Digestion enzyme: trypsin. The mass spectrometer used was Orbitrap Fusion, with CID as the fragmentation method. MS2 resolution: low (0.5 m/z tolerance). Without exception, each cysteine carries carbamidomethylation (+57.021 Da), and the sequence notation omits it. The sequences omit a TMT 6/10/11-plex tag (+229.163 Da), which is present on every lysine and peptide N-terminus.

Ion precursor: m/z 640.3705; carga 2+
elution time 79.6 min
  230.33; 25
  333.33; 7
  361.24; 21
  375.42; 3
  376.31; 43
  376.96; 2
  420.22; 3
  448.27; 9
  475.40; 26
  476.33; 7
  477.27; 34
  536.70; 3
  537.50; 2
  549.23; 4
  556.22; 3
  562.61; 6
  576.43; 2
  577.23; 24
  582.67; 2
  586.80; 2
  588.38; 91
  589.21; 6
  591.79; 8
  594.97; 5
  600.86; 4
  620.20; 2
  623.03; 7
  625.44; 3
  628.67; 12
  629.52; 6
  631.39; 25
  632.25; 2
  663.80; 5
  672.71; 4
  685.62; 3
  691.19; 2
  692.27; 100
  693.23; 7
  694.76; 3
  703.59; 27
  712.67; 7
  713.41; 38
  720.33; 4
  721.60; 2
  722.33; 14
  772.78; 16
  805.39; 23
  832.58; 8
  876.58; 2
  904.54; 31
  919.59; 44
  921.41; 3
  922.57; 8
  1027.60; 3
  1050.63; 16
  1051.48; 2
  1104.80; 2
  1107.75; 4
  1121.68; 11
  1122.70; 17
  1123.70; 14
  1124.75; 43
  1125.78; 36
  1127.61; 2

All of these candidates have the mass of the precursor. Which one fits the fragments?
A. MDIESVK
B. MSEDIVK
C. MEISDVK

Answer: B (MSEDIVK).

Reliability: very high, 99%
Assignments:
b4	692.27
y3	588.38
y6	919.59
y1	376.31
b6	904.54
y4	703.59
y2	475.40
precursor-H2O²⁺	631.39
b3	577.23
b5	805.39
b1	361.24
b2	448.27
y5	832.58
b4 iso1	693.23
a1	333.33
y2 iso1	476.33
y3 iso1	589.21
a3	549.23
a2	420.22
a6	876.58